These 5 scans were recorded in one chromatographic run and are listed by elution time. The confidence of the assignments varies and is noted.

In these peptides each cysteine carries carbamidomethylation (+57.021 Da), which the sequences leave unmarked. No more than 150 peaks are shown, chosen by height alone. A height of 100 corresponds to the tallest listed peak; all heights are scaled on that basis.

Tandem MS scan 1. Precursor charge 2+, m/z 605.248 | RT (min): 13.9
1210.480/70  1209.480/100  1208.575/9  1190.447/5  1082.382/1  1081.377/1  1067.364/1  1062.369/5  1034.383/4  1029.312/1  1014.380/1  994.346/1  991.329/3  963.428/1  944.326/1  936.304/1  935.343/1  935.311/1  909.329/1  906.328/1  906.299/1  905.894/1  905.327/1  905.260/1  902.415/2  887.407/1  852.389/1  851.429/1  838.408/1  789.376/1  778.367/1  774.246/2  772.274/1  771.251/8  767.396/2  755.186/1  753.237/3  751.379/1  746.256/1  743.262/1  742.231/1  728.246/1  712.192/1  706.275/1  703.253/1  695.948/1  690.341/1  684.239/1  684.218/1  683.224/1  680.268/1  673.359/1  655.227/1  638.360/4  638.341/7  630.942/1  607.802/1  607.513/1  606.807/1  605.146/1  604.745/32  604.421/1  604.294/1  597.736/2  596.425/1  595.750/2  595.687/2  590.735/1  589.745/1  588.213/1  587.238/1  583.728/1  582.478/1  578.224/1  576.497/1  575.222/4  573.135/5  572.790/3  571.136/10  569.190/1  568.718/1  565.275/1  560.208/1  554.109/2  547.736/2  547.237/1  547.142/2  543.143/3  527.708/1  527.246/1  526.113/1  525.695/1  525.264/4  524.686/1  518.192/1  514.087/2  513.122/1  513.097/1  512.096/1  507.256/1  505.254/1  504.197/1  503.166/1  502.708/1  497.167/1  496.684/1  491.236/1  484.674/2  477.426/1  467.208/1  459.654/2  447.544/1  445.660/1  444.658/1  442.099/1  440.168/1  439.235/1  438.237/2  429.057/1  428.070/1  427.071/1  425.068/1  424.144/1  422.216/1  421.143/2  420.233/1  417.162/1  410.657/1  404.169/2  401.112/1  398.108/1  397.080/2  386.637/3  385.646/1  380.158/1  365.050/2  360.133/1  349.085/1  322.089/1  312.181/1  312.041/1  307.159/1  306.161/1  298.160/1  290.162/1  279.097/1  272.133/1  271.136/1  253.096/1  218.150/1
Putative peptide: no confident match

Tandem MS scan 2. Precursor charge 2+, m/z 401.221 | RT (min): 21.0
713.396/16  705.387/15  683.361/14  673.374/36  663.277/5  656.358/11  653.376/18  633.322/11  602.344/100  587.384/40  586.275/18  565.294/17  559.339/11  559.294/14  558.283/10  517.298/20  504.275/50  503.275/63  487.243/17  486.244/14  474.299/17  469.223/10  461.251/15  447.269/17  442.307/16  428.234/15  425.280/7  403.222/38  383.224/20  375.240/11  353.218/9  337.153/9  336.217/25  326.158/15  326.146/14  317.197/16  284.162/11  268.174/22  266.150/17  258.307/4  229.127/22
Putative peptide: GAAVWAAR (prob. 0.85); else another sequence or form (prob. 0.15)
Modifications: none
Cleavages seen: 4 of 7
Taxon: Caulobacter vibrioides
Ions assigned:
y3 +AAR	317.20
y4 +W	503.28
y5 +V	602.34
y6 +A	673.37
y2-NH3	229.13
y4-NH3	486.24
y6-NH3	656.36

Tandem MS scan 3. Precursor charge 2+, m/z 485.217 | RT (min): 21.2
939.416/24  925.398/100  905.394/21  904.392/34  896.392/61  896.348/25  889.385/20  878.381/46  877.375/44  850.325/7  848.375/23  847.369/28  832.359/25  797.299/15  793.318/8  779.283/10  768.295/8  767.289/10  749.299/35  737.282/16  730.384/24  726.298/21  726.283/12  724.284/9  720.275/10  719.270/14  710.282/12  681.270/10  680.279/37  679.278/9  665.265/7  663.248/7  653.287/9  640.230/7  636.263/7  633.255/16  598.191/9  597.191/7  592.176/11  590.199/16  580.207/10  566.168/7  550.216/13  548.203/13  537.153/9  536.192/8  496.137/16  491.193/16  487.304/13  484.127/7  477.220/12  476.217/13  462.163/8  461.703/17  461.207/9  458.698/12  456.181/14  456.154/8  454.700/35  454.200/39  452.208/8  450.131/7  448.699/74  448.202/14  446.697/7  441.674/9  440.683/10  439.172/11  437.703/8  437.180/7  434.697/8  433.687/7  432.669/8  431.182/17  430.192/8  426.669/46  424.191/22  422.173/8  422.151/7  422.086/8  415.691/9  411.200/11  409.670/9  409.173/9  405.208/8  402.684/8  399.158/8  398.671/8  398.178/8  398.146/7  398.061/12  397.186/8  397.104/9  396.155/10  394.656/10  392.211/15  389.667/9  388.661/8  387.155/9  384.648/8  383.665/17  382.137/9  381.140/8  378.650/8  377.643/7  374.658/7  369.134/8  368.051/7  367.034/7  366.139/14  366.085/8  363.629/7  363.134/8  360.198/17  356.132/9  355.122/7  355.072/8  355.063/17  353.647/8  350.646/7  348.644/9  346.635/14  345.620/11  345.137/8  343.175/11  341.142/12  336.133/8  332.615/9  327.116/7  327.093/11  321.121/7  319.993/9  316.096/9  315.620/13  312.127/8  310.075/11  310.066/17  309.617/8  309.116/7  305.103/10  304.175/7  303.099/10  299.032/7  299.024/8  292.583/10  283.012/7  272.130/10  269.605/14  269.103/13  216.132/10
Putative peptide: no confident match

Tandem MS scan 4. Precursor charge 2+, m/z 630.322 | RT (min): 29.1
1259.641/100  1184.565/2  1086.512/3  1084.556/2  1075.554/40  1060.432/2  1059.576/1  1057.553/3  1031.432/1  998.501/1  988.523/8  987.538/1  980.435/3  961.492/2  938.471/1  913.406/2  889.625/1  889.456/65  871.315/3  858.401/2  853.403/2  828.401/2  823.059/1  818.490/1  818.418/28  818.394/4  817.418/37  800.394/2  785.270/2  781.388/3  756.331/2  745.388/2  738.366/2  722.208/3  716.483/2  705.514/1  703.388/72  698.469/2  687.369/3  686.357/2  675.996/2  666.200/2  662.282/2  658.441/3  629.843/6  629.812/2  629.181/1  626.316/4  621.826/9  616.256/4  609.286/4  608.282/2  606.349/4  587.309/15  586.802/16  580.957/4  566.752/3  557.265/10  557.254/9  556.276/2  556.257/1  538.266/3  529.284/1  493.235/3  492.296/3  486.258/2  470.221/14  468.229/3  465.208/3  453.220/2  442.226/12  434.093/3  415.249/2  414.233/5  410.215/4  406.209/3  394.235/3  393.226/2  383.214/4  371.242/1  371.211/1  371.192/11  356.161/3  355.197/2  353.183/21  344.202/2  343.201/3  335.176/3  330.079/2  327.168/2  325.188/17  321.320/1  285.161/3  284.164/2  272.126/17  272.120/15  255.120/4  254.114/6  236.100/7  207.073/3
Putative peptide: unidentified
A peptide near this m/z would explain some peaks: SPSVANPNVAFR, charge 2, m/z 629.83; its peaks: b3 272.13, b4 371.19, y3 393.23, b5 442.23, y4 492.30, b6 556.28, y6 703.39, y9 987.54

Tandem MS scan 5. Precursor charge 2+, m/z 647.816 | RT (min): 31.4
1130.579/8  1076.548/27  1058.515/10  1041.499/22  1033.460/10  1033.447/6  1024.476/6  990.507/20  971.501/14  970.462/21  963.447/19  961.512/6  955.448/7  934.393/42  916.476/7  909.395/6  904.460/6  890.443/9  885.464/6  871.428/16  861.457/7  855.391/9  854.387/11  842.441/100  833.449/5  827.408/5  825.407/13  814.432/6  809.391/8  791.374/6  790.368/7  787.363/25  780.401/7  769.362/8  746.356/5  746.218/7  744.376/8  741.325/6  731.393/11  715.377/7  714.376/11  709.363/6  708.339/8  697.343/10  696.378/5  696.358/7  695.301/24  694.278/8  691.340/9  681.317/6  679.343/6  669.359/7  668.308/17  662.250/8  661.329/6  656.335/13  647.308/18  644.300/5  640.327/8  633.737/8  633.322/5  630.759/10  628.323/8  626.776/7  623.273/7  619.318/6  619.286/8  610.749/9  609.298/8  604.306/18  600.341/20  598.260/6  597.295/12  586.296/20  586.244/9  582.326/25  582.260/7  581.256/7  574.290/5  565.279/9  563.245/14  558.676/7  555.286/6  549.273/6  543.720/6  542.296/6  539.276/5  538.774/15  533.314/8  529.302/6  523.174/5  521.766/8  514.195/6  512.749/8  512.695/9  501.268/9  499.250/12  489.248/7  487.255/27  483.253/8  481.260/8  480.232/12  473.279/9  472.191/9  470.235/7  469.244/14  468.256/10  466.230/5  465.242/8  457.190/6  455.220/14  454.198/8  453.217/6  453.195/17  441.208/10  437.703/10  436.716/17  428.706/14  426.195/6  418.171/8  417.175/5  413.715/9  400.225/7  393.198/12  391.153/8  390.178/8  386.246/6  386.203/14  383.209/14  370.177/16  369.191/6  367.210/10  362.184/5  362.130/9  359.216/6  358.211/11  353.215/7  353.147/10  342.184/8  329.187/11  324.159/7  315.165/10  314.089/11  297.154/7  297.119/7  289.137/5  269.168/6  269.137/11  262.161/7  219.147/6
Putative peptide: no reliable match

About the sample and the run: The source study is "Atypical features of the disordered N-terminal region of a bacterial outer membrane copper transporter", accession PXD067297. The sample was prepared from Caulobacter vibrioides NA1000. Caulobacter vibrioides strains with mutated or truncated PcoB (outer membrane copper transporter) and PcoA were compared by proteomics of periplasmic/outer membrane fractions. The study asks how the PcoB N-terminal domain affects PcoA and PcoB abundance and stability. Sample conditions: strain: NA1000; medium: PYE. The peptides come from proteins digested with trypsin. The instrument used was timsTOF Pro.